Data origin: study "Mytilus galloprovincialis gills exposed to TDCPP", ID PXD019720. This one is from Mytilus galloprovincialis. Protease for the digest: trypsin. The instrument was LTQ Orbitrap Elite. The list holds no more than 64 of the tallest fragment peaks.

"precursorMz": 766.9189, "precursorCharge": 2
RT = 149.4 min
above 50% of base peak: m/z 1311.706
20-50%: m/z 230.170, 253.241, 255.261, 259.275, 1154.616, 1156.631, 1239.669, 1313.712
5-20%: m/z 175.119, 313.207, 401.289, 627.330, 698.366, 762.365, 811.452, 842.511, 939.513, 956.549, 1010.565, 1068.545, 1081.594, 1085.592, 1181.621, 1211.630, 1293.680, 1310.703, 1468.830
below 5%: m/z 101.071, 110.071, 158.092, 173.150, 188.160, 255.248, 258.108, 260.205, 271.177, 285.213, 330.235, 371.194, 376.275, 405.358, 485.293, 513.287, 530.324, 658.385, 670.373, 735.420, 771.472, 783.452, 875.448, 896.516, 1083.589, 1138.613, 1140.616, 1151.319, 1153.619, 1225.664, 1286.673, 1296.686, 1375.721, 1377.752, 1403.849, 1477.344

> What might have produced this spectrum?
* [TMT6plex]-M[Oxidation]AENALQELLR (very high)

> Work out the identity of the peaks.
101.071	imm. Q
158.092	y1-NH3
175.119	y1
230.170	intact tag
271.177	y2-NH3
401.289	y3
513.287	b3-CH4SO
530.324	y4
627.330	b4-CH4SO
658.385	y5
698.366	b5-CH4SO
762.365	b5
771.472	y6
811.452	b6-CH4SO
842.511	y7
875.448	b6
939.513	b7-CH4SO
956.549	y8
1068.545	b8-CH4SO
1085.592	y9
1138.613	y10-H2O
1156.631	y10

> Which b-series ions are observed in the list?
b5 and b6.

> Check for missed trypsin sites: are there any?
No missed sites.